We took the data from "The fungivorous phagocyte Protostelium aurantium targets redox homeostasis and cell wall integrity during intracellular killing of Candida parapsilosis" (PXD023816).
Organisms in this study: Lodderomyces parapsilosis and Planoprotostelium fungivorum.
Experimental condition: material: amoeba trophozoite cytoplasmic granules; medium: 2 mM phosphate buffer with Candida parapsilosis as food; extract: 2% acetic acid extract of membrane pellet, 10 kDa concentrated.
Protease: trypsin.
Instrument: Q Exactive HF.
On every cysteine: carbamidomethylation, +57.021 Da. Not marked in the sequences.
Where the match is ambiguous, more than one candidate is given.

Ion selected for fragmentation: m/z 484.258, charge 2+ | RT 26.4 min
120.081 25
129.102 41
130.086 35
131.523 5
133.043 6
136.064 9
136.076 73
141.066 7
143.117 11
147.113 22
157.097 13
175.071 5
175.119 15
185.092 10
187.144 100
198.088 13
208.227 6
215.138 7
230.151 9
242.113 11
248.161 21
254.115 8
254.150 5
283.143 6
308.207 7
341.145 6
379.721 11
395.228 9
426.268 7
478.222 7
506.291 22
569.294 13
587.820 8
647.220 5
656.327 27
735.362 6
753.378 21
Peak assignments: imm F (120.081), y1-H2O (129.102), y1-NH3 (130.086), y1 (147.113), int PS-CO (157.097), int SS (175.071), int PS (185.092), a2 (187.144), b2 (215.138), y2-H2O (230.151), y2 (248.161), y3 (395.228), y5 (569.294), y6 (656.327), y7-H2O (735.362), y7 (753.378)
Candidate peptides:
1. TLPSSSFTK: 99%
PTMs: none | Calculated monoisotopic mass: 966.5022 Da | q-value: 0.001 | Order not shown by the fragments: T1-L2